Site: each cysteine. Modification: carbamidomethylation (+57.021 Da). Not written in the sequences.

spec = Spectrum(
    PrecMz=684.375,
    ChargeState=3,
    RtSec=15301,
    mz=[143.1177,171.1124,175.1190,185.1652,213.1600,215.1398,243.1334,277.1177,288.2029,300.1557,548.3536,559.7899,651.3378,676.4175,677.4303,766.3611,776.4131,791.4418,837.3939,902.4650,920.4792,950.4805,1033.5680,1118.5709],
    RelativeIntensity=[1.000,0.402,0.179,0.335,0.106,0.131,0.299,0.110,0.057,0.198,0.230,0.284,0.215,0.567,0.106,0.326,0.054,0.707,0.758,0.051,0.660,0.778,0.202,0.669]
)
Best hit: VLTDLAYLEIEDGAFILR
P(correct): 0.99
Calculated mass: 2050.0987 Da
Precursor neutral mass: 2050.103 Da
Order taken from the database: V1-L2, T3-Y7, L8-E9, G13-A14, F15-I16
Fragment annotation:
mz,ion
791.4418,y7+
920.4792,y8+
676.4175,y6+
185.1652,a2+
548.3536,y4+
1033.5680,y9+
300.1557,DLA internal
175.1190,y1+
213.1600,b2+
288.2029,y2+
776.4131,b7+
902.4650,y8-H2O+

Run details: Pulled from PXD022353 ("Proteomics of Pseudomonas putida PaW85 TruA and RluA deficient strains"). The origin of the sample is Pseudomonas putida KT2440. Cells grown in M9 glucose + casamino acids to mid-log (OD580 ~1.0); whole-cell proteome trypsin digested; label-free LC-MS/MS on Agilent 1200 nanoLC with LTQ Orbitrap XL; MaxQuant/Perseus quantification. The sample: strain: PaW85 (KT2440 isogenic); material: whole cells; genotype: wild type; medium: M9 glucose + casamino acids; time: mid-log phase. Proteins were proteolysed with trypsin. Analysis was carried out on LTQ Orbitrap XL.